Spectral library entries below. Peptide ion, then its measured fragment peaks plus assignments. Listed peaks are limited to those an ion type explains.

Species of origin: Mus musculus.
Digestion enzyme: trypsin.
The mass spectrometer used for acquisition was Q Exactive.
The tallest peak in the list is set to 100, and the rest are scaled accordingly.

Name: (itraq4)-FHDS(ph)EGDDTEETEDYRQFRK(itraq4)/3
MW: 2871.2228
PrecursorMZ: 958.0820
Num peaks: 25
101.0713 4 immonium Q
110.0716 46 immonium H
145.1085 36 whole tag
253.0935 24 internal HD
291.2148 37 y1
292.1776 20 b1
429.2362 12 b2
512.7947 24 y6-NH3^2
521.3076 100 y6^2
544.2633 23 b3
693.8633 11 y9^2
722.4429 8 y4
873.4318 19 y12^2
873.9346 26 y12^2 isotope
914.3688 8 b7-H3PO4
922.4337 10 y13-NH3^2
930.9478 14 y13^2
1016.9673 9 y15^2
1024.5763 10 y6-NH3
1029.4001 9 b8-H3PO4
1041.6097 14 y6
1115.9974 13 y17-H3PO4^2
1116.5059 21 y17-H3PO4^2 isotope
1164.9965 4 y17^2
1173.5162 13 y18-H3PO4^2
Certainty: 0.99

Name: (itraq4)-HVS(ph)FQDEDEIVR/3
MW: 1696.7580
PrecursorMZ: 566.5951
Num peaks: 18
101.0712 21 immonium Q
102.0553 34 immonium E
110.0717 27 immonium H
112.0873 9 immonium R-NH3
120.0810 48 immonium F
145.1093 31 whole tag
158.0927 19 y1-NH3
175.1191 100 y1
257.1602 17 y2-NH3
274.1877 23 y2
282.1696 8 b1
299.1661 15 b4-H3PO4^2
381.2379 8 b2
387.2716 18 y3
450.2585 17 b3-H3PO4
516.3158 30 y4
631.3395 28 y5
875.4058 17 y7
Certainty: 0.99

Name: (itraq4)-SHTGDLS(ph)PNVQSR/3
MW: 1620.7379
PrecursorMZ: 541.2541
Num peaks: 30
101.0713 18 immonium Q
110.0716 57 immonium H
112.0872 18 immonium R-NH3
158.0924 28 y1-NH3
175.1190 70 y1
185.1036 18 b2^2
212.1031 22 internal PN
226.6225 22 b3-H2O^2
235.6275 16 b3^2
245.1248 17 y2-NH3
255.1330 15 b4-H2O^2
262.1512 45 y2
264.1386 19 b4^2
312.6461 25 b5-H2O^2
321.6520 76 b5^2
369.2015 32 b2
373.1832 23 y3-NH3
390.2095 71 y3
412.7049 61 b7-H3PO4^2
489.2782 91 y4
499.2617 24 y9-H3PO4^2
518.2523 23 b9-H3PO4^2
527.2689 16 b4
586.2939 34 y5-NH3
603.3212 100 y5
624.2865 17 b5-H2O
642.2956 81 b5
700.3734 47 y6
824.4008 18 b7-H3PO4
882.4780 23 y8-H3PO4
Certainty: 0.99

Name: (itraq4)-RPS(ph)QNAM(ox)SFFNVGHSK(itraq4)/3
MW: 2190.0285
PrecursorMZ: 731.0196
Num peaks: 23
110.0716 47 immonium H
120.0811 86 immonium F
145.1091 17 whole tag
195.0877 12 internal GH
258.1571 18 y3^2
262.1185 6 internal FN
291.2146 41 y1
301.2104 13 b1
355.1970 15 b5-H3PO4^2
360.2372 12 y2-H2O
378.2475 100 y2
390.7161 28 b6-H3PO4^2
404.1857 11 b5^2
464.2337 17 b7-H3PO4^2
497.2968 6 y3-H2O
507.7492 12 b8-H3PO4^2
515.3069 24 y3
547.7327 15 b8-H2O^2
572.3279 71 y4
671.3949 21 y5
780.4221 10 b6-H3PO4
785.4366 15 y6
932.4985 13 y7
Certainty: 0.99